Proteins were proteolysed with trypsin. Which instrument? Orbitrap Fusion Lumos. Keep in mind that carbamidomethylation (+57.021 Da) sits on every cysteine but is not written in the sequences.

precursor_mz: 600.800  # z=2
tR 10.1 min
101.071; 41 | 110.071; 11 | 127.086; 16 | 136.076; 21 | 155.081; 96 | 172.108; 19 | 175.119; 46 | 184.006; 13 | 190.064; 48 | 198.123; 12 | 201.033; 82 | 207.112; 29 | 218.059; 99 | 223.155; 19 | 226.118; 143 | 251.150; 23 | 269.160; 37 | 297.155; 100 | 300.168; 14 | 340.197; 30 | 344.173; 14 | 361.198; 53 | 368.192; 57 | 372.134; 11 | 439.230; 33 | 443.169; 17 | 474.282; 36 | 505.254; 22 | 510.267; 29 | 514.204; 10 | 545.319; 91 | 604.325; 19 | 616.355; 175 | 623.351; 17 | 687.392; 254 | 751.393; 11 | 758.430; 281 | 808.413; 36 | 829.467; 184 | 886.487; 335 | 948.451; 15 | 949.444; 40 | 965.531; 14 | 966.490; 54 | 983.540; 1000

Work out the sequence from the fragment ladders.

Precursor: m/z 600.800; charge: 2+; neutral mass: 1199.585 Da.

Stepping through the y ions from the C-terminus, beginning from water plus a proton (19.018):
y1 175.119: +156.101 = R
y2 361.198: +186.079 = W
y3 474.282: +113.084 = L/I
y4 545.319: +71.037 = A
y5 616.355: +71.036 = A
y6 687.392: +71.037 = A
y7 758.430: +71.038 = A
y8 829.467: +71.037 = A
y9 886.487: +57.020 = G
y10 983.540: +97.053 = P
Gap between the last y ion and the whole peptide (MH+): 217.05 = perhaps C(+57.02) + G (order unknown)

b series (read from the N-terminus; start 1.007, a proton):
b2 218.059: +217.052 = perhaps C(+57.02) + G (order unknown)
b4 372.134: +154.075 = perhaps G + P (order unknown)
b5 443.169: +71.035 = A
b6 514.204: +71.035 = A

Sequence with mass gaps: (217.052 Da)PGAAAAALWR. Leu and Ile weigh the same, so both are written L.

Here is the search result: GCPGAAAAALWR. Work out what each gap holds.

217.052 = GC[+57.0215] (calculated 217.052)
The whole peptide comes to 1199.587 Da, against 1199.585 measured.

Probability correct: 99%
Labelled peaks: y1 (175.119), y2 (361.198), y3 (474.282), y4 (545.319), y5 (616.355), y6 (687.392), y7 (758.430), y8 (829.467), y9 (886.487), y10 (983.540), b2 (218.059), b4 (372.134), b5 (443.169), b6 (514.204), y2-NH3 (344.173), a2 (190.064), PG-CO internal (127.086), PG internal (155.081), PGA internal (226.118), PGAA internal (297.155), LW internal (300.168), PGAAA internal (368.192), PGAAAA internal (439.230)